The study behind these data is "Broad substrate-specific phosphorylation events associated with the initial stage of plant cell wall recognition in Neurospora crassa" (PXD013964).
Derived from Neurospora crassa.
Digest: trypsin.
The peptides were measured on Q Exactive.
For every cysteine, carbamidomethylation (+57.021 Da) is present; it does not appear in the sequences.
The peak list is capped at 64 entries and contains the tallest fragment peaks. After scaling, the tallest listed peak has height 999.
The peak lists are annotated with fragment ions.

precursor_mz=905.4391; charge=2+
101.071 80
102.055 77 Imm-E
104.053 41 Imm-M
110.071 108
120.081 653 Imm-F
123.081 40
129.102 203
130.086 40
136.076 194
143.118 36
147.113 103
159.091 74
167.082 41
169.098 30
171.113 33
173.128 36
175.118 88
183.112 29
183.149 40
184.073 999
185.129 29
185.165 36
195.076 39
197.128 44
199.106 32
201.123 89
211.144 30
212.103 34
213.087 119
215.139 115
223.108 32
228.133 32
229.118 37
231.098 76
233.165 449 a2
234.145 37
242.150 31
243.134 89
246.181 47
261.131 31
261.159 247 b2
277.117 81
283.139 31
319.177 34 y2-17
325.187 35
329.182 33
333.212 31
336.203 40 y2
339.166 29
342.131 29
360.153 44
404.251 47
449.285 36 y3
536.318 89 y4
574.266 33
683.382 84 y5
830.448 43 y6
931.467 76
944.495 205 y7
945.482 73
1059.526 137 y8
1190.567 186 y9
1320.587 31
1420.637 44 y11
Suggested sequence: LFETEMDNFFSLFR[Methyl]
Assignment confidence: tentative, 50%
Not ruled out: other - tentative, 50%
Measured neutral mass: 1808.864 Da